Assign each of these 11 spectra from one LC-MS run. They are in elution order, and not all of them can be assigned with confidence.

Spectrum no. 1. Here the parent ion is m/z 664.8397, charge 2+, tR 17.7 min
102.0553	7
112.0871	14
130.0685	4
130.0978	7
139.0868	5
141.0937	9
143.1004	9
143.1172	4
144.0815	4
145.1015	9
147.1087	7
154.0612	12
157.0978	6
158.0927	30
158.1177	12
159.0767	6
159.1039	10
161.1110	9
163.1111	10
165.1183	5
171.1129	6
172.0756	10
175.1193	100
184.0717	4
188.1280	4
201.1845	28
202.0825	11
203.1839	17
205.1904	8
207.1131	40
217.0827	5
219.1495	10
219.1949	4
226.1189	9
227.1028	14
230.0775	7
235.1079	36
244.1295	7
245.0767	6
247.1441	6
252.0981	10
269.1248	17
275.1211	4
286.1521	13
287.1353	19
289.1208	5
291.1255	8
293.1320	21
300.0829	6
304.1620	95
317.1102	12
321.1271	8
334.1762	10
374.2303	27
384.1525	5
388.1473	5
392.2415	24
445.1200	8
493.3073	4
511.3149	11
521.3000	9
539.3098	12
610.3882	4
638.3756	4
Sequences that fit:
- [+304.2054]-SFVASNDER, 99%
Matched intensity: 42%
Bond coverage: 5 of 8
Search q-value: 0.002
Fragment matches:
102.0553	7	imm. E
112.0871	14	imm. R-NH3
130.0685	4	?
130.0978	7	?
139.0868	5	?
141.0937	9	?
143.1004	9	?
143.1172	4	?
144.0815	4	?
145.1015	9	?
147.1087	7	?
154.0612	12	?
157.0978	6	?
158.0927	30	y1-NH3
158.1177	12	?
159.0767	6	?
159.1039	10	?
161.1110	9	?
163.1111	10	?
165.1183	5	?
171.1129	6	?
172.0756	10	?
175.1193	100	y1
184.0717	4	?
188.1280	4	?
201.1845	28	?
202.0825	11	?
203.1839	17	?
205.1904	8	?
207.1131	40	?
217.0827	5	?
219.1495	10	?
219.1949	4	?
226.1189	9	?
227.1028	14	?
230.0775	7	?
235.1079	36	?
244.1295	7	?
245.0767	6	?
247.1441	6	?
252.0981	10	?
269.1248	17	?
275.1211	4	?
286.1521	13	y2-H2O
287.1353	19	y2-NH3
289.1208	5	?
291.1255	8	?
293.1320	21	?
300.0829	6	?
304.1620	95	y2
317.1102	12	SND internal
321.1271	8	?
334.1762	10	?
374.2303	27	?
384.1525	5	?
388.1473	5	ASND internal
392.2415	24	b1
445.1200	8	?
493.3073	4	?
511.3149	11	a2
521.3000	9	b2-H2O
539.3098	12	b2
610.3882	4	a3
638.3756	4	b3

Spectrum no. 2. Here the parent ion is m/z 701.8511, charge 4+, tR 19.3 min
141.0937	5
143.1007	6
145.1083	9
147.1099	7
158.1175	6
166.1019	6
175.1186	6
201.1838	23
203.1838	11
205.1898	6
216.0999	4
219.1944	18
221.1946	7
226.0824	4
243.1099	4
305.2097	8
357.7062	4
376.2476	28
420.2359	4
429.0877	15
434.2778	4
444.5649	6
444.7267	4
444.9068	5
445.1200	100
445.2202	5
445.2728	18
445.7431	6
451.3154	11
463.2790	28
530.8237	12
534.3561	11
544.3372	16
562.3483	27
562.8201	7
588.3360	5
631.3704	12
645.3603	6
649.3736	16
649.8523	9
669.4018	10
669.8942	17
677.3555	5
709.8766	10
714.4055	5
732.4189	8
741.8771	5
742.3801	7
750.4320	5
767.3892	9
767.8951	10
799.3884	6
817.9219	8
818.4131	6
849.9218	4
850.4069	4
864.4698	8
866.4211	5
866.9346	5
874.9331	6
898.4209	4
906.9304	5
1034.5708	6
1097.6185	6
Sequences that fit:
- [+304.2054]-ASVSTNQNTDENDQELRM[+15.9949]K[+304.2054], 99%
Matched intensity: 47%
Bond coverage: 13 of 18
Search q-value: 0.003
Fragment matches:
141.0937	5	?
143.1007	6	?
145.1083	9	?
147.1099	7	?
158.1175	6	?
166.1019	6	?
175.1186	6	?
201.1838	23	?
203.1838	11	?
205.1898	6	?
216.0999	4	?
219.1944	18	?
221.1946	7	?
226.0824	4	?
243.1099	4	?
305.2097	8	intact tag
357.7062	4	?
376.2476	28	b1
420.2359	4	?
429.0877	15	?
434.2778	4	?
444.5649	6	?
444.7267	4	?
444.9068	5	?
445.1200	100	?
445.2202	5	?
445.2728	18	b2-H2O
445.7431	6	?
451.3154	11	y1
463.2790	28	b2
530.8237	12	y6-CH4SO²⁺
534.3561	11	a3
544.3372	16	b3-H2O
562.3483	27	b3
562.8201	7	y6²⁺
588.3360	5	?
631.3704	12	b4-H2O
645.3603	6	y8-CH4SO²⁺
649.3736	16	b4
649.8523	9	?
669.4018	10	?
669.8942	17	?
677.3555	5	y8²⁺
709.8766	10	y9-CH4SO²⁺
714.4055	5	?
732.4189	8	b5-H2O
741.8771	5	y9²⁺
742.3801	7	y9²⁺+i
750.4320	5	b5
767.3892	9	y10-CH4SO²⁺
767.8951	10	y10-CH4SO²⁺+i
799.3884	6	y10²⁺
817.9219	8	y11-CH4SO²⁺
818.4131	6	y11-CH4SO²⁺+i
849.9218	4	y11²⁺
850.4069	4	?
864.4698	8	b6
866.4211	5	?
866.9346	5	?
874.9331	6	y12-CH4SO²⁺
898.4209	4	y12-NH3²⁺
906.9304	5	y12²⁺
1034.5708	6	?
1097.6185	6	?

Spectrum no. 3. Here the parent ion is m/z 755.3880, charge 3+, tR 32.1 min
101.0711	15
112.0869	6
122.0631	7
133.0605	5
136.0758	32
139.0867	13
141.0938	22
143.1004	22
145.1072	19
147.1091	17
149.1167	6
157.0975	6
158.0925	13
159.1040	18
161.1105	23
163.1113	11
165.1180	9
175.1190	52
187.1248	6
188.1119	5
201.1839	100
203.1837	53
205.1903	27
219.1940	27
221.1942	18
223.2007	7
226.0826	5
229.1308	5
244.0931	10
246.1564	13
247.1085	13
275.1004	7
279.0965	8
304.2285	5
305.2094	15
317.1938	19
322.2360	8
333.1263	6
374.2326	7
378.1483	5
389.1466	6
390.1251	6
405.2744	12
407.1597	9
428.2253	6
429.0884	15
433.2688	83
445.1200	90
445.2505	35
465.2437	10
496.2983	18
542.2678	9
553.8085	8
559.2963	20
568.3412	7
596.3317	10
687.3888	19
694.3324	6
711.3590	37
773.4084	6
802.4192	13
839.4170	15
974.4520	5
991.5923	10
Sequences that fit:
- [+304.2054]-QYDQFGDDK[+304.2054]NQAAR, 99%
Matched intensity: 42%
Bond coverage: 11 of 13
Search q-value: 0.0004
Fragment matches:
101.0711	15	imm. Q
112.0869	6	imm. R-NH3
122.0631	7	?
133.0605	5	?
136.0758	32	imm. Y
139.0867	13	?
141.0938	22	?
143.1004	22	?
145.1072	19	?
147.1091	17	?
149.1167	6	?
157.0975	6	?
158.0925	13	y1-NH3
159.1040	18	y3²⁺
161.1105	23	?
163.1113	11	?
165.1180	9	?
175.1190	52	y1
187.1248	6	?
188.1119	5	?
201.1839	100	?
203.1837	53	?
205.1903	27	?
219.1940	27	?
221.1942	18	?
223.2007	7	?
226.0826	5	?
229.1308	5	y2-NH3
244.0931	10	?
246.1564	13	y2
247.1085	13	?
275.1004	7	?
279.0965	8	?
304.2285	5	?
305.2094	15	intact tag
317.1938	19	y3
322.2360	8	?
333.1263	6	?
374.2326	7	?
378.1483	5	?
389.1466	6	?
390.1251	6	?
405.2744	12	a1
407.1597	9	YDQ internal
428.2253	6	y4-NH3
429.0884	15	?
433.2688	83	b1
445.1200	90	?
445.2505	35	y4
465.2437	10	?
496.2983	18	y6²⁺
542.2678	9	y5-NH3
553.8085	8	y7²⁺
559.2963	20	y5
568.3412	7	a2
596.3317	10	b2
687.3888	19	?
694.3324	6	b3-NH3
711.3590	37	b3
773.4084	6	?
802.4192	13	?
839.4170	15	b4
974.4520	5	?
991.5923	10	y6

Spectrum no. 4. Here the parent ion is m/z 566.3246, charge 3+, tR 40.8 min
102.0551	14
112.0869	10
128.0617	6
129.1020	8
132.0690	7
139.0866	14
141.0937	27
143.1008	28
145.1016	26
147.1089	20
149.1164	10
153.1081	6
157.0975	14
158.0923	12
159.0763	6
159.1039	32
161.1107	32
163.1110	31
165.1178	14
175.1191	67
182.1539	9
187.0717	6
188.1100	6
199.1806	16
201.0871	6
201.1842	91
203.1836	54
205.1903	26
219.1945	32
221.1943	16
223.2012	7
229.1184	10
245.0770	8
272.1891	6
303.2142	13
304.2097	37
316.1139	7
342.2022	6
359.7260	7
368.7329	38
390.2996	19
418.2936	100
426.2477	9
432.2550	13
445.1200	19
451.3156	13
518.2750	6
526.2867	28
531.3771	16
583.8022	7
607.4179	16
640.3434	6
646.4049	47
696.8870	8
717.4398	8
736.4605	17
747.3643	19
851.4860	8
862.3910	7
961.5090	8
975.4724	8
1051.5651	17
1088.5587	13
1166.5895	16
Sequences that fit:
- [+304.2054]-LIDAEDEK[+304.2054]R, 99%
Matched intensity: 42%
Bond coverage: 8 of 8
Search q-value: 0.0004
Fragment matches:
102.0551	14	imm. E
112.0869	10	imm. R-NH3
128.0617	6	?
129.1020	8	?
132.0690	7	?
139.0866	14	?
141.0937	27	?
143.1008	28	?
145.1016	26	?
147.1089	20	?
149.1164	10	?
153.1081	6	?
157.0975	14	?
158.0923	12	y1-NH3
159.0763	6	?
159.1039	32	?
161.1107	32	?
163.1110	31	?
165.1178	14	?
175.1191	67	y1
182.1539	9	?
187.0717	6	?
188.1100	6	?
199.1806	16	?
201.0871	6	?
201.1842	91	?
203.1836	54	?
205.1903	26	?
219.1945	32	?
221.1943	16	?
223.2012	7	?
229.1184	10	?
245.0770	8	?
272.1891	6	?
303.2142	13	?
304.2097	37	y2²⁺
316.1139	7	DAE internal
342.2022	6	?
359.7260	7	y3-H2O²⁺
368.7329	38	y3²⁺
390.2996	19	a1
418.2936	100	b1
426.2477	9	y4²⁺
432.2550	13	?
445.1200	19	?
451.3156	13	?
518.2750	6	?
526.2867	28	y6²⁺
531.3771	16	b2
583.8022	7	y7²⁺
607.4179	16	y2
640.3434	6	y8²⁺
646.4049	47	b3
696.8870	8	?
717.4398	8	b4
736.4605	17	y3
747.3643	19	?
851.4860	8	y4
862.3910	7	?
961.5090	8	b6
975.4724	8	?
1051.5651	17	y6
1088.5587	13	?
1166.5895	16	y7

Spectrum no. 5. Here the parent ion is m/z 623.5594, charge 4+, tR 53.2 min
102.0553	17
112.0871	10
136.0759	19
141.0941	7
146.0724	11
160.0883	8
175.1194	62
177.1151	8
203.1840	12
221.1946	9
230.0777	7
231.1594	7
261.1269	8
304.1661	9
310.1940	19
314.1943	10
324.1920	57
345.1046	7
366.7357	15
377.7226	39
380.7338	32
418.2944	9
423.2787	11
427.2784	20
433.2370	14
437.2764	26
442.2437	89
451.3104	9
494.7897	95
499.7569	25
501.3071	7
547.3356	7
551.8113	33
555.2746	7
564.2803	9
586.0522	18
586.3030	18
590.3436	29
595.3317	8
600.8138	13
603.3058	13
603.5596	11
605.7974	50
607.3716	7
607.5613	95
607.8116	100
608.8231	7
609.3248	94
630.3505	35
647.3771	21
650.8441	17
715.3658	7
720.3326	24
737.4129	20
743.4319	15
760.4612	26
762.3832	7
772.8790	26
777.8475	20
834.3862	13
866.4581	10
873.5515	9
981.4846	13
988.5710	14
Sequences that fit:
- [+304.2054]-RGEIIDNDM[+15.9949]EDEFYLRR, 99%
Matched intensity: 74%
Bond coverage: 13 of 16
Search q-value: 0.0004
Fragment matches:
102.0553	17	imm. E
112.0871	10	imm. R-NH3
136.0759	19	imm. Y
141.0941	7	?
146.0724	11	?
160.0883	8	?
175.1194	62	y1
177.1151	8	?
203.1840	12	?
221.1946	9	?
230.0777	7	DN internal
231.1594	7	b1²⁺
261.1269	8	?
304.1661	9	?
310.1940	19	?
314.1943	10	y2-NH3
324.1920	57	b3²⁺
345.1046	7	DND internal
366.7357	15	?
377.7226	39	y5²⁺
380.7338	32	b4²⁺
418.2944	9	?
423.2787	11	?
427.2784	20	y3-NH3
433.2370	14	y6-H2O²⁺
437.2764	26	b5²⁺
442.2437	89	y6²⁺
451.3104	9	?
494.7897	95	b6²⁺
499.7569	25	y7²⁺
501.3071	7	b2-NH3
547.3356	7	?
551.8113	33	b7²⁺
555.2746	7	y8-H2O²⁺
564.2803	9	y8²⁺
586.0522	18	?
586.3030	18	?
590.3436	29	y4-NH3
595.3317	8	?
600.8138	13	b8-NH3²⁺
603.3058	13	?
603.5596	11	?
605.7974	50	?
607.3716	7	y4
607.5613	95	precursor-CH4SO⁴⁺
607.8116	100	precursor-CH4SO⁴⁺+i
608.8231	7	?
609.3248	94	b8²⁺
630.3505	35	b3-NH3
647.3771	21	b3
650.8441	17	?
715.3658	7	?
720.3326	24	?
737.4129	20	y5-NH3
743.4319	15	b4-NH3
760.4612	26	b4
762.3832	7	?
772.8790	26	?
777.8475	20	?
834.3862	13	?
866.4581	10	y6-NH3
873.5515	9	b5
981.4846	13	y7-NH3
988.5710	14	b6

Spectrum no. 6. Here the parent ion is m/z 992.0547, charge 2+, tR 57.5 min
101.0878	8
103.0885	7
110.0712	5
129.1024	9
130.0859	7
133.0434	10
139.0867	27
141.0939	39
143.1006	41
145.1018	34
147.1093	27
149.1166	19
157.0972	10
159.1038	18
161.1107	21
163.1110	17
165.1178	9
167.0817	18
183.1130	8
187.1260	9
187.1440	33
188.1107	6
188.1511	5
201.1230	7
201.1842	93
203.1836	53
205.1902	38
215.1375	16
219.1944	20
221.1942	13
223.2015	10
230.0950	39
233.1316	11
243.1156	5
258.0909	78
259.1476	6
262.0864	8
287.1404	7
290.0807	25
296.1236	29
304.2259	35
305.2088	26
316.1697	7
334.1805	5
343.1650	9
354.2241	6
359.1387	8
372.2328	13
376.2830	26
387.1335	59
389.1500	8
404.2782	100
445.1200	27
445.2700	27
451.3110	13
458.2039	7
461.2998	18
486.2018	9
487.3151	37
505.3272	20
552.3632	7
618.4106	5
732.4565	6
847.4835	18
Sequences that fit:
- [+304.2054]-VTLNDVPC[+57.0215]EVTK[+304.2054], 99%
Matched intensity: 20%
Bond coverage: 7 of 11
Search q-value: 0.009
Fragment matches:
101.0878	8	?
103.0885	7	?
110.0712	5	?
129.1024	9	?
130.0859	7	?
133.0434	10	imm. C(cam)
139.0867	27	?
141.0939	39	?
143.1006	41	?
145.1018	34	?
147.1093	27	?
149.1166	19	?
157.0972	10	?
159.1038	18	?
161.1107	21	?
163.1110	17	?
165.1178	9	?
167.0817	18	?
183.1130	8	?
187.1260	9	?
187.1440	33	?
188.1107	6	?
188.1511	5	?
201.1230	7	?
201.1842	93	?
203.1836	53	?
205.1902	38	?
215.1375	16	?
219.1944	20	?
221.1942	13	?
223.2015	10	?
230.0950	39	?
233.1316	11	?
243.1156	5	?
258.0909	78	?
259.1476	6	?
262.0864	8	?
287.1404	7	?
290.0807	25	?
296.1236	29	?
304.2259	35	?
305.2088	26	intact tag
316.1697	7	?
334.1805	5	?
343.1650	9	?
354.2241	6	?
359.1387	8	?
372.2328	13	?
376.2830	26	a1
387.1335	59	?
389.1500	8	?
404.2782	100	b1
445.1200	27	?
445.2700	27	?
451.3110	13	y1
458.2039	7	?
461.2998	18	?
486.2018	9	?
487.3151	37	b2-H2O
505.3272	20	b2
552.3632	7	y2
618.4106	5	b3
732.4565	6	b4
847.4835	18	b5

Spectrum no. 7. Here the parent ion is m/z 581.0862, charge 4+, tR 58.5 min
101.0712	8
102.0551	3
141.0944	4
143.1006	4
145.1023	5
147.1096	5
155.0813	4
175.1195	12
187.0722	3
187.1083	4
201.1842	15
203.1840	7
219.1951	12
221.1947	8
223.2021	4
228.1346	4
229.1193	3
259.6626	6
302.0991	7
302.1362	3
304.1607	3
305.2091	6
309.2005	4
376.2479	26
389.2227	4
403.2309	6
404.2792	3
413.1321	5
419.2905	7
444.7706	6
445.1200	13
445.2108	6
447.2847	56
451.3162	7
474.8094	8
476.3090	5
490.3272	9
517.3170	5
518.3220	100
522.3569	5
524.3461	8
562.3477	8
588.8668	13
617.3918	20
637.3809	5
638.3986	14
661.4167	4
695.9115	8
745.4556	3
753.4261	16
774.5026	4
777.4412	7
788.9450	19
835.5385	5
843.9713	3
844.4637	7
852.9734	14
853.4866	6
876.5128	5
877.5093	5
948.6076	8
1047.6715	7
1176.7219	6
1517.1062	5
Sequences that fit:
- [+304.2054]-AAAVQADDVEVLK[+304.2054]VER, 99%
Matched intensity: 71%
Bond coverage: 15 of 15
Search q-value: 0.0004
Fragment matches:
101.0712	8	imm. Q
102.0551	3	imm. E
141.0944	4	?
143.1006	4	?
145.1023	5	?
147.1096	5	?
155.0813	4	?
175.1195	12	y1
187.0722	3	AD internal
187.1083	4	?
201.1842	15	?
203.1840	7	?
219.1951	12	?
221.1947	8	?
223.2021	4	?
228.1346	4	VQ internal
229.1193	3	VE internal
259.6626	6	?
302.0991	7	ADD internal
302.1362	3	?
304.1607	3	y2
305.2091	6	intact tag
309.2005	4	?
376.2479	26	b1
389.2227	4	?
403.2309	6	y3
404.2792	3	?
413.1321	5	?
419.2905	7	a2
444.7706	6	?
445.1200	13	?
445.2108	6	?
447.2847	56	b2
451.3162	7	?
474.8094	8	y5²⁺
476.3090	5	?
490.3272	9	a3
517.3170	5	?
518.3220	100	b3
522.3569	5	?
524.3461	8	y6²⁺
562.3477	8	?
588.8668	13	y7²⁺
617.3918	20	b4
637.3809	5	?
638.3986	14	y8²⁺
661.4167	4	K[+304.2054]VE internal
695.9115	8	y9²⁺
745.4556	3	b5
753.4261	16	y10²⁺
774.5026	4	EVLK[+304.2054] internal
777.4412	7	?
788.9450	19	y11²⁺
835.5385	5	y4
843.9713	3	y12-H2O²⁺
844.4637	7	y12-NH3²⁺
852.9734	14	y12²⁺
853.4866	6	y12²⁺+i
876.5128	5	?
877.5093	5	?
948.6076	8	y5
1047.6715	7	y6
1176.7219	6	y7
1517.1062	5	?

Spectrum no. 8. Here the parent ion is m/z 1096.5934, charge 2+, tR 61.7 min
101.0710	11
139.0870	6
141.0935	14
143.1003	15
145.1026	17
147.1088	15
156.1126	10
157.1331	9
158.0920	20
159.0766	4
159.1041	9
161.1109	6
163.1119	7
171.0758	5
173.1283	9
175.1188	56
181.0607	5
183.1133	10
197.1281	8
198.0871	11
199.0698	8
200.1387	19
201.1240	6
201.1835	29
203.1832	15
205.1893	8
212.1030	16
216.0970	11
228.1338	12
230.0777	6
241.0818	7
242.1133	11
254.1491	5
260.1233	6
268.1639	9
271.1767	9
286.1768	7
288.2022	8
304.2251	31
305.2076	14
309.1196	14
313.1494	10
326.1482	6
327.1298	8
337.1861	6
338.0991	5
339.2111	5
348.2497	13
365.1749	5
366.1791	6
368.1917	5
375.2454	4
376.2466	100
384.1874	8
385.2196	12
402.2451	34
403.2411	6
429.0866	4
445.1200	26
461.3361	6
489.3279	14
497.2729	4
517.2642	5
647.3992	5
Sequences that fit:
- [+304.2054]-ALTGTAALTVQSQEDNLR, 90%
Matched intensity: 44%
Bond coverage: 7 of 17
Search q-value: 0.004
Fragment matches:
101.0710	11	imm. Q
139.0870	6	?
141.0935	14	?
143.1003	15	?
145.1026	17	?
147.1088	15	?
156.1126	10	?
157.1331	9	?
158.0920	20	y1-NH3
159.0766	4	?
159.1041	9	?
161.1109	6	?
163.1119	7	?
171.0758	5	?
173.1283	9	?
175.1188	56	y1
181.0607	5	?
183.1133	10	?
197.1281	8	?
198.0871	11	?
199.0698	8	?
200.1387	19	?
201.1240	6	?
201.1835	29	?
203.1832	15	?
205.1893	8	?
212.1030	16	?
216.0970	11	?
228.1338	12	?
230.0777	6	?
241.0818	7	?
242.1133	11	TGT-H2O internal
254.1491	5	?
260.1233	6	TGT internal
268.1639	9	ALT-H2O internal
271.1767	9	y2-NH3
286.1768	7	ALT internal
288.2022	8	y2
304.2251	31	?
305.2076	14	intact tag
309.1196	14	?
313.1494	10	?
326.1482	6	?
327.1298	8	?
337.1861	6	?
338.0991	5	?
339.2111	5	?
348.2497	13	a1
365.1749	5	?
366.1791	6	?
368.1917	5	?
375.2454	4	?
376.2466	100	b1
384.1874	8	?
385.2196	12	y3-NH3
402.2451	34	y3
403.2411	6	y3+i
429.0866	4	?
445.1200	26	?
461.3361	6	a2
489.3279	14	b2
497.2729	4	?
517.2642	5	y4
647.3992	5	b4

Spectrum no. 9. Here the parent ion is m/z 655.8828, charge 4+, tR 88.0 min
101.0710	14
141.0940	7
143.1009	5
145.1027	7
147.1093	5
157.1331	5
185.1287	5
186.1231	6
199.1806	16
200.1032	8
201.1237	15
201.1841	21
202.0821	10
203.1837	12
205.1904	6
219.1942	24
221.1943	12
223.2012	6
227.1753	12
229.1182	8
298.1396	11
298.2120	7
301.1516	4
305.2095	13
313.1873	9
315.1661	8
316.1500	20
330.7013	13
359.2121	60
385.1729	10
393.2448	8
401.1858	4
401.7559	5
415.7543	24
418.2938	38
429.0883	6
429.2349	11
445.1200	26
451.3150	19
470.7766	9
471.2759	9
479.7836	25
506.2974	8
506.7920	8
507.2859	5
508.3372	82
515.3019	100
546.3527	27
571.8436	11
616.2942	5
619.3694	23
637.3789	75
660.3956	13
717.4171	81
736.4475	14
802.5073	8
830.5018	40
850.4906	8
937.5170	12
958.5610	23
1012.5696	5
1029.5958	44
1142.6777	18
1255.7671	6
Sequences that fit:
- [+304.2054]-LQNGLQALLISDLSNVEGK[+304.2054], 99%
Matched intensity: 61%
Bond coverage: 15 of 18
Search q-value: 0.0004
Fragment matches:
101.0710	14	imm. Q
141.0940	7	?
143.1009	5	?
145.1027	7	?
147.1093	5	?
157.1331	5	AL-CO internal
185.1287	5	AL internal
186.1231	6	?
199.1806	16	LL-CO internal
200.1032	8	QA internal
201.1237	15	IS internal
201.1841	21	?
202.0821	10	SN internal
203.1837	12	?
205.1904	6	?
219.1942	24	?
221.1943	12	?
223.2012	6	?
227.1753	12	LL internal
229.1182	8	DL internal
298.1396	11	ISD-H2O internal
298.2120	7	ALL internal
301.1516	4	SNV internal
305.2095	13	intact tag
313.1873	9	LQA internal
315.1661	8	LSN internal
316.1500	20	ISD internal
330.7013	13	?
359.2121	60	?
385.1729	10	?
393.2448	8	?
401.1858	4	?
401.7559	5	?
415.7543	24	?
418.2938	38	b1
429.0883	6	?
429.2349	11	LISD internal
445.1200	26	?
451.3150	19	y1
470.7766	9	?
471.2759	9	?
479.7836	25	?
506.2974	8	?
506.7920	8	?
507.2859	5	?
508.3372	82	y2
515.3019	100	?
546.3527	27	b2
571.8436	11	?
616.2942	5	?
619.3694	23	y3-H2O
637.3789	75	y3
660.3956	13	b3
717.4171	81	b4
736.4475	14	y4
802.5073	8	a5
830.5018	40	b5
850.4906	8	y5
937.5170	12	y6
958.5610	23	b6
1012.5696	5	b7-NH3
1029.5958	44	b7
1142.6777	18	b8
1255.7671	6	b9

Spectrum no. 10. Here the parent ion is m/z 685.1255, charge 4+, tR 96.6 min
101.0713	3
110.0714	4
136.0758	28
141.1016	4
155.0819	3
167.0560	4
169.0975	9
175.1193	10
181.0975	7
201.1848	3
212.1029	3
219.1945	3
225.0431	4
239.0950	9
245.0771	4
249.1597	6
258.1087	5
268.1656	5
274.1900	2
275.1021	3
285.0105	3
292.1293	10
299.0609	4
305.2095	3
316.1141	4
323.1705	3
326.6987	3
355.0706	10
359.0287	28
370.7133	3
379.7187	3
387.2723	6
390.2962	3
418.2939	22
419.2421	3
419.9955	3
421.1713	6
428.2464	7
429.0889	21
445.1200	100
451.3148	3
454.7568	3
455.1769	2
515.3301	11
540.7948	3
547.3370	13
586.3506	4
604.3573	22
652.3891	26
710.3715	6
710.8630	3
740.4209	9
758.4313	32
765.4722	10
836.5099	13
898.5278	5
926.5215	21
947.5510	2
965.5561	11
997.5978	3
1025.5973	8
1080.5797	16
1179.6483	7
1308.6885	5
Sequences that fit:
- [+304.2054]-LEGPGPAVLYQEVDEAIHQLVR, 99%
Matched intensity: 62%
Bond coverage: 17 of 21
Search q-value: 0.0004
Fragment matches:
101.0713	3	imm. Q
110.0714	4	imm. H
136.0758	28	imm. Y
141.1016	4	PA-CO internal
155.0819	3	GP internal
167.0560	4	?
169.0975	9	PA internal
175.1193	10	y1
181.0975	7	?
201.1848	3	?
212.1029	3	GPG internal
219.1945	3	?
225.0431	4	?
239.0950	9	?
245.0771	4	DE internal
249.1597	6	?
258.1087	5	QE internal
268.1656	5	PAV internal
274.1900	2	y2
275.1021	3	?
285.0105	3	?
292.1293	10	YQ internal
299.0609	4	?
305.2095	3	intact tag
316.1141	4	DEA internal
323.1705	3	PGPA internal
326.6987	3	y5²⁺
355.0706	10	?
359.0287	28	?
370.7133	3	?
379.7187	3	?
387.2723	6	y3
390.2962	3	a1
418.2939	22	b1
419.2421	3	?
419.9955	3	?
421.1713	6	YQE internal
428.2464	7	?
429.0889	21	?
445.1200	100	?
451.3148	3	?
454.7568	3	?
455.1769	2	?
515.3301	11	y4
540.7948	3	y9²⁺
547.3370	13	b2
586.3506	4	b3-H2O
604.3573	22	b3
652.3891	26	y5
710.3715	6	y12-NH3²⁺
710.8630	3	y12-NH3²⁺+i
740.4209	9	b5-H2O
758.4313	32	b5
765.4722	10	y6
836.5099	13	y7
898.5278	5	a7
926.5215	21	b7
947.5510	2	y8-H2O
965.5561	11	y8
997.5978	3	a8
1025.5973	8	b8
1080.5797	16	y9
1179.6483	7	y10
1308.6885	5	y11

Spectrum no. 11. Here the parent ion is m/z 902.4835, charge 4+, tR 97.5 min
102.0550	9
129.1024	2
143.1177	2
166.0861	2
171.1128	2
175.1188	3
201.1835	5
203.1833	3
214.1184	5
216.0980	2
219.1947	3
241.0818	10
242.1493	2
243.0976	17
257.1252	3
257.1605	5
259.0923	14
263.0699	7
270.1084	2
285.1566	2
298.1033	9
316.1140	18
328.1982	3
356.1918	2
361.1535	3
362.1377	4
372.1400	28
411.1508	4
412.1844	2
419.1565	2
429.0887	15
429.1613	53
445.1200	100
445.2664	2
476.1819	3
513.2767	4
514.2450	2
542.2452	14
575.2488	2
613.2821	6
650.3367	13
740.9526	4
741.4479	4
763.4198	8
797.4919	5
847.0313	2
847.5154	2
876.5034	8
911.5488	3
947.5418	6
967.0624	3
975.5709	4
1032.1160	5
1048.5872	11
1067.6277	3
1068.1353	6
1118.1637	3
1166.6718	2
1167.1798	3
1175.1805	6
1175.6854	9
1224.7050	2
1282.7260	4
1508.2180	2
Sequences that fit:
- [+42.0106]-AEEGIAAGGVMDINTALQEVPK[+304.2054]TALIHDGLAR, 60%
Fragment matches:
102.0550	9	imm. E
129.1024	2	?
143.1177	2	?
166.0861	2	?
171.1128	2	?
175.1188	3	y1
201.1835	5	?
203.1833	3	?
214.1184	5	GGV internal
216.0980	2	?
219.1947	3	?
241.0818	10	?
242.1493	2	GIA internal
243.0976	17	b2
257.1252	3	AAGG internal
257.1605	5	?
259.0923	14	?
263.0699	7	?
270.1084	2	?
285.1566	2	AGGV internal
298.1033	9	EEG-H2O internal
316.1140	18	EEG internal
328.1982	3	?
356.1918	2	?
361.1535	3	?
362.1377	4	?
372.1400	28	b3
411.1508	4	b4-H2O
412.1844	2	?
419.1565	2	?
429.0887	15	?
429.1613	53	b4
445.1200	100	?
445.2664	2	?
476.1819	3	?
513.2767	4	y5-H2O
514.2450	2	a5
542.2452	14	b5
575.2488	2	?
613.2821	6	b6
650.3367	13	y6-H2O
740.9526	4	y11-H2O²⁺
741.4479	4	y11-H2O²⁺+i
763.4198	8	y7-H2O
797.4919	5	?
847.0313	2	?
847.5154	2	?
876.5034	8	y8-H2O
911.5488	3	?
947.5418	6	y9-H2O
967.0624	3	?
975.5709	4	?
1032.1160	5	?
1048.5872	11	y10-H2O
1067.6277	3	?
1068.1353	6	?
1118.1637	3	?
1166.6718	2	?
1167.1798	3	?
1175.1805	6	?
1175.6854	9	?
1224.7050	2	?
1282.7260	4	?
1508.2180	2	?

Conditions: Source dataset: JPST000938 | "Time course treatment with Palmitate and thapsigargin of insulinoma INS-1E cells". Sampled organism(s): Rattus rattus. Sample conditions: material: INS-1E insulinoma cells; strain: INS-1E. Proteins were subjected to digestion with trypsin. Instrument and fragmentation method: LTQ Orbitrap Velos, HCD.